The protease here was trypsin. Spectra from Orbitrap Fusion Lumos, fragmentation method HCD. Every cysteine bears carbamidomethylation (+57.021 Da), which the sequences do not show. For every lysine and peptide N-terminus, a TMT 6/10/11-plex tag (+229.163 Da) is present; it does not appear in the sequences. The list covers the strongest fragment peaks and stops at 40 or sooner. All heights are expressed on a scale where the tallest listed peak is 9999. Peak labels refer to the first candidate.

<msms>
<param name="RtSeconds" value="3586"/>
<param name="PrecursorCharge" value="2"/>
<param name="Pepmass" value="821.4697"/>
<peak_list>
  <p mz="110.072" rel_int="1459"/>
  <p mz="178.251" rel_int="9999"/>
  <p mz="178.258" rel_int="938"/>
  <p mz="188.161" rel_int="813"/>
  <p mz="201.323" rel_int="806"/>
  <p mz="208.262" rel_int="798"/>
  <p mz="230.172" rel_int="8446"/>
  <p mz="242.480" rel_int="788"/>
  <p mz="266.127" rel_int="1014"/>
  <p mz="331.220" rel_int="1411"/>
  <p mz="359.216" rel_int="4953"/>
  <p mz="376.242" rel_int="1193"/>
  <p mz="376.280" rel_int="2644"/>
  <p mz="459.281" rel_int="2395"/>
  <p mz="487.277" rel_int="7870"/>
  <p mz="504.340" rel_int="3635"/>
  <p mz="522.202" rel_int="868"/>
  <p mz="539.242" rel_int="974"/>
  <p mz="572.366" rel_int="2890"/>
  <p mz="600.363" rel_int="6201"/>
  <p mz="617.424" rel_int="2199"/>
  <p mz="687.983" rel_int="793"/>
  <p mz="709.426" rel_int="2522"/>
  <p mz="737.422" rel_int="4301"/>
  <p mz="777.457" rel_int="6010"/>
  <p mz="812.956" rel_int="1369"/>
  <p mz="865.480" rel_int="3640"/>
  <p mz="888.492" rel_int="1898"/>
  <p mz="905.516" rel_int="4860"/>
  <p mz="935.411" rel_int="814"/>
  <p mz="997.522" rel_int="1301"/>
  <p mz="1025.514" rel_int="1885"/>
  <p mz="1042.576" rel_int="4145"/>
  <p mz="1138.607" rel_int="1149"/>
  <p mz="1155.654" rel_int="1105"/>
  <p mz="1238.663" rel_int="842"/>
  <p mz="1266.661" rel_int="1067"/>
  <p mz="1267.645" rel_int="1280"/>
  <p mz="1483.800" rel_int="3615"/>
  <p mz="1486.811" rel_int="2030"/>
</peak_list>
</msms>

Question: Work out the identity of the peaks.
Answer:
mz,ion
110.072,Imm-H
230.172,whole tag
266.127,internal HQ
331.220,a1
359.216,b1
376.280,y1
459.281,a2
487.277,b2
504.340,y2
539.242,internal LHQC
572.366,a3
600.363,b3
617.424,y3
709.426,a4
737.422,b4
777.457,y4
812.956,parent-NH3++
865.480,b5
888.492,y5-NH3
905.516,y5
997.522,a6
1025.514,b6
1042.576,y6
1138.607,b7
1155.654,y7
1238.663,a8
1266.661,b8

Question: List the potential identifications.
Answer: EQLHQCLQK, 99%

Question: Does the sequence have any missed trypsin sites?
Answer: Missed sites: 0.